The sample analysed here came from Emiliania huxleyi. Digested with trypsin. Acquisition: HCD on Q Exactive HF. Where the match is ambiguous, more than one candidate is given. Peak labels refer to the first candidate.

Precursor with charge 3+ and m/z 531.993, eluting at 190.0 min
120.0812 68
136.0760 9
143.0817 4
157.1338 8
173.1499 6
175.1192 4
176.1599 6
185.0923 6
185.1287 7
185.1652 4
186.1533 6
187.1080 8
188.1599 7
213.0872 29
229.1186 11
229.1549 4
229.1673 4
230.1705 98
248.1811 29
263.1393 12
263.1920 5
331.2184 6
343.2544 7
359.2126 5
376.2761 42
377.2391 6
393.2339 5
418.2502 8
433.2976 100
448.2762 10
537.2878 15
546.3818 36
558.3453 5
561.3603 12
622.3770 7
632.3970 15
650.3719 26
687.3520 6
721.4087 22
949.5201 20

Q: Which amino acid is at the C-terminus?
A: Residue: lysine (K).

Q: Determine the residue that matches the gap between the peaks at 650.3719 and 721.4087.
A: Subtraction gives 71.0368, which matches the residue mass of alanine (A) (71.0371).

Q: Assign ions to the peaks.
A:
  376.28 y1
  433.30 y2
  546.38 y3
  393.23 b1
  537.29 b3
  650.37 b4
  721.41 b5
  949.52 b7
  622.38 a4
  136.08 imm. Y
  230.17 cleaved tag

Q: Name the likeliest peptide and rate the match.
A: (tmt)-YGSLALDVIGK(tmt) [99%]

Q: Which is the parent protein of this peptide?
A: Cytochrome P450 (EHUX00137_LOCUS42481, A0A7S3TQG1), residues 297 to 307 (shared; other genes: 1).

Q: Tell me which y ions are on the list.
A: y1, y2 and y3.

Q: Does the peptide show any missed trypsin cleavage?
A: None were missed.